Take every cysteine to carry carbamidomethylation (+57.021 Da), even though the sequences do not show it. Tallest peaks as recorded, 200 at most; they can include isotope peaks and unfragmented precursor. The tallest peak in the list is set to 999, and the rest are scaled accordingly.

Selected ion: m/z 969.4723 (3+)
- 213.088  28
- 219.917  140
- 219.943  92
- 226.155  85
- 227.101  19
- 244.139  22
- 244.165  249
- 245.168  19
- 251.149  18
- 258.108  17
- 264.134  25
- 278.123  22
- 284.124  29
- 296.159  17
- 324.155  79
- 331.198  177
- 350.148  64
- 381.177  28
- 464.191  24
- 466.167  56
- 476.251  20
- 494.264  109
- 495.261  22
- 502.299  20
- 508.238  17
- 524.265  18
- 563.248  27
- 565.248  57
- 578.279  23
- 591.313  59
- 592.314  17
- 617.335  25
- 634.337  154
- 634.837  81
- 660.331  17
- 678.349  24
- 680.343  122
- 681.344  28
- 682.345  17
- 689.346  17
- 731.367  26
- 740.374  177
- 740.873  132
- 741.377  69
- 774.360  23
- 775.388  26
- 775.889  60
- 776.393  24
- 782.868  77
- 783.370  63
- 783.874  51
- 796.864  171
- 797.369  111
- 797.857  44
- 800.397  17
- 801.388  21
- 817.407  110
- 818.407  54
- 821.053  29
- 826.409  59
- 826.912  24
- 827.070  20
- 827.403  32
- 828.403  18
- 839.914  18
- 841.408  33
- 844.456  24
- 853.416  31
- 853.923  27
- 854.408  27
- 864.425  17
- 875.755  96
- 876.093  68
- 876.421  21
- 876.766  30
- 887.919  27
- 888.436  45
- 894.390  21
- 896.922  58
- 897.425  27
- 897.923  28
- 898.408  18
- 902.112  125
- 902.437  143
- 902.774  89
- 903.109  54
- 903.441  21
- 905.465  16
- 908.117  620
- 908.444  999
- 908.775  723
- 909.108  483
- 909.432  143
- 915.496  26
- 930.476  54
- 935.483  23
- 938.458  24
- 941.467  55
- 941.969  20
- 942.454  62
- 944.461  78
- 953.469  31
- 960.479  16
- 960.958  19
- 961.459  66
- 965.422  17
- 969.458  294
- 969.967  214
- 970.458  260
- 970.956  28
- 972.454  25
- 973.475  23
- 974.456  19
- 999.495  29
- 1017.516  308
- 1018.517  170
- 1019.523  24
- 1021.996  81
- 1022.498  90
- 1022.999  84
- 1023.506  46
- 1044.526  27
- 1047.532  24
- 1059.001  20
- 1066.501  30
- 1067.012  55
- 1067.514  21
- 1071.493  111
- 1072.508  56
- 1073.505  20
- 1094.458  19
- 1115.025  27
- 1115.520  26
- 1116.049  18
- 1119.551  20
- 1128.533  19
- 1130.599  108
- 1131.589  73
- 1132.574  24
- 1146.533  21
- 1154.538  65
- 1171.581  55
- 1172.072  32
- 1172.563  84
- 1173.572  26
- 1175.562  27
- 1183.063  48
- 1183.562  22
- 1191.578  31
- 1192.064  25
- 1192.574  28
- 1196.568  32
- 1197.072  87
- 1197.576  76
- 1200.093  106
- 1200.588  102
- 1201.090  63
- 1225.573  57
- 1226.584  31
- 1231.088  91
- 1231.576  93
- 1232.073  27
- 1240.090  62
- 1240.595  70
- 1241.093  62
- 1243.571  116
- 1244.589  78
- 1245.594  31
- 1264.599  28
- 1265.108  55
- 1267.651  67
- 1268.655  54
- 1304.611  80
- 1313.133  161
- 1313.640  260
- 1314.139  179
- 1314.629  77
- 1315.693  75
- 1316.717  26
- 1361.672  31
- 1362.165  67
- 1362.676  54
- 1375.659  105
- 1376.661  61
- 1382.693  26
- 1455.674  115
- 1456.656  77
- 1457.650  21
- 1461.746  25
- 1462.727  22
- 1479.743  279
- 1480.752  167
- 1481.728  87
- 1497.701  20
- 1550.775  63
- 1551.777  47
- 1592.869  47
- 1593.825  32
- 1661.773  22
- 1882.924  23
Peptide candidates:
1. PSPPEGPLSYTETAPDHISLHWYSPK	firm
Chemical formula: C134H192N32O41; Error: +1.0 ppm; Bond coverage: 20 of 25; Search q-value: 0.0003; Species: Drosophila melanogaster; Observed mass: 2905.395 Da; Stretches of unproven order: P1-S2, P7-L8, S9-Y10, T11-E12, P25-K26
Peaks accounted for:
- 226.155: y2-18
- 244.165: y2
- 245.168: y2 isotope
- 264.134: b3-18
- 284.124: internal PEG
- 324.155: internal PPE
- 331.198: y3
- 350.148: internal PDH
- 381.177: internal PPEG
- 476.251: y4-18
- 494.264: y4
- 508.238: b5
- 524.265: internal SLHW
- 591.313: internal PPEGPL
- 592.314: internal PPEGPL isotope
- 634.337: y10^2
- 634.837: y10^2 isotope
- 680.343: y5
- 681.344: y5 isotope
- 682.345: y5 2nd isotope
- 731.367: y12-18^2
- 740.374: y12^2
- 740.873: y12^2 isotope
- 741.377: y12^2 2nd isotope
- 775.388: b8
- 775.889: y13^2
- 776.393: y13^2 isotope
- 817.407: y6
- 818.407: y6 isotope
- 826.409: y14^2
- 826.912: y14^2 isotope
- 875.755: y23^3
- 876.093: y23^3 isotope
- 876.421: y23^3 2nd isotope
- 908.117: y24^3
- 908.444: y24^3 isotope
- 908.775: y24^3 2nd isotope
- 909.108: y24^3 3rd isotope
- 930.476: y7
- 941.467: y16^2
- 941.969: y16^2 isotope
- 999.495: y8-18
- 1017.516: y8
- 1018.517: y8 isotope
- 1019.523: y8 2nd isotope
- 1066.501: y18^2
- 1067.012: y18^2 isotope
- 1067.514: y18^2 2nd isotope
- 1130.599: y9
- 1171.581: y20^2
- 1191.578: y21-17^2
- 1200.093: y21^2
- 1200.588: y21^2 isotope
- 1201.090: y21^2 2nd isotope
- 1264.599: y22^2
- 1265.108: y22^2 isotope
- 1267.651: y10
- 1268.655: y10 isotope
- 1304.611: y23-17^2
- 1313.133: y23^2
- 1313.640: y23^2 isotope
- 1314.139: y23^2 2nd isotope
- 1314.629: y23^2 3rd isotope
- 1361.672: y24^2
- 1362.165: y24^2 isotope
- 1362.676: y24^2 2nd isotope
- 1382.693: y11
- 1461.746: y12-18
- 1462.727: y12-17
- 1479.743: y12
- 1480.752: y12 isotope
- 1550.775: y13
- 1551.777: y13 isotope

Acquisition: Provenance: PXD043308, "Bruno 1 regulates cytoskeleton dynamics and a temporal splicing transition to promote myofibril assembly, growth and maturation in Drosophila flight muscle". Species of origin: Drosophila melanogaster. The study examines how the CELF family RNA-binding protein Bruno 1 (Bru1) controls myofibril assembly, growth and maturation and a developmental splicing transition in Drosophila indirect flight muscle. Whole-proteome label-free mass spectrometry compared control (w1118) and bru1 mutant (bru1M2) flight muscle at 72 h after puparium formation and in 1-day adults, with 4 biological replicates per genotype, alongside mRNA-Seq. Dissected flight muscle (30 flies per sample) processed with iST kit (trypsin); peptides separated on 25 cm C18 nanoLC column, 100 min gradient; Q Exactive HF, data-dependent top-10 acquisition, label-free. Sample conditions: material: flight muscle. Digestion: trypsin. Recorded with HCD fragmentation (instrument: Q Exactive HF).